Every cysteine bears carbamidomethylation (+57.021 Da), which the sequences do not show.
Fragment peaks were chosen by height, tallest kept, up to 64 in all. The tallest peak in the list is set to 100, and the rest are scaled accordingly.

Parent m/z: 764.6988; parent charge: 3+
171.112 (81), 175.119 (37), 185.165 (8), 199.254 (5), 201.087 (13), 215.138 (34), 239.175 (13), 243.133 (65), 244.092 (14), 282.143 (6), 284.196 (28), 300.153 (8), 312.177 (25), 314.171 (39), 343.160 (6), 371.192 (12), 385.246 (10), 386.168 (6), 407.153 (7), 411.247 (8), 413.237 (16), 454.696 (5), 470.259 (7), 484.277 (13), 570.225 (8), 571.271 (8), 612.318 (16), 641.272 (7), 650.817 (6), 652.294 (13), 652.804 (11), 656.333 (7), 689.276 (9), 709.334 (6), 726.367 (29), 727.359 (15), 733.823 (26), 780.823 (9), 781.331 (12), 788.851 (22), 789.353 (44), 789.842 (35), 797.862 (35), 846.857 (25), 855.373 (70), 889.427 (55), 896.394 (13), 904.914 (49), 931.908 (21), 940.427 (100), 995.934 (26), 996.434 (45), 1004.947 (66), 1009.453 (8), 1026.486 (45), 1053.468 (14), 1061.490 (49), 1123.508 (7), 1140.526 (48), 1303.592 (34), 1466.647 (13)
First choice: AVIEAVDQYYNHYNSNVHR
Est. probability: 0.99
Next best: n/a
Bonds covered: 16 of 18; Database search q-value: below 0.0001; Protein's organism: Bacillus atrophaeus; Residues whose order the peaks leave open: A1-V2, S15-N16
Annotated peaks:
171.112 81 b2
175.119 37 y1
185.165 8 unassigned
199.254 5 unassigned
201.087 13 int EA
215.138 34 int IE-CO
239.175 13 unassigned
243.133 65 int IE
244.092 14 int DQ
282.143 6 int EAV-H2O
284.196 28 b3
300.153 8 int EAV
312.177 25 y2
314.171 39 int IEA
343.160 6 int VDQ
371.192 12 unassigned
385.246 10 a4
386.168 6 unassigned
407.153 7 int DQY
411.247 8 y3
413.237 16 b4
454.696 5 unassigned
470.259 7 unassigned
484.277 13 b5
570.225 8 unassigned
571.271 8 unassigned
612.318 16 y5
641.272 7 unassigned
650.817 6 unassigned
652.294 13 y10^2+
652.804 11 unassigned
656.333 7 unassigned
689.276 9 unassigned
709.334 6 y6-NH3
726.367 29 y6
727.359 15 unassigned
733.823 26 y11^2+
780.823 9 unassigned
781.331 12 unassigned
788.851 22 y12-H2O^2+
789.353 44 y12-NH3^2+
789.842 35 unassigned
797.862 35 y12^2+
846.857 25 y13-NH3^2+
855.373 70 y13^2+
889.427 55 y7
896.394 13 y14-NH3^2+
904.914 49 y14^2+
931.908 21 y15-NH3^2+
940.427 100 y15^2+
995.934 26 y16-H2O^2+
996.434 45 y16-NH3^2+
1004.947 66 y16^2+
1009.453 8 y8-NH3
1026.486 45 y8
1053.468 14 unassigned
1061.490 49 y17^2+
1123.508 7 y9-NH3
1140.526 48 y9
1303.592 34 y10
1466.647 13 y11

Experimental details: The sample under study is from Bacillus atrophaeus ATCC 9372. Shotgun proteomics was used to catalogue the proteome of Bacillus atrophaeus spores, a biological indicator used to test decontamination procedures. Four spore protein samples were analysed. Experimental condition: strain: ATCC 9372; material: spores; extract: SDS-PAGE single band, trypsin digest. Cleaved with trypsin. Run on Q Exactive HF.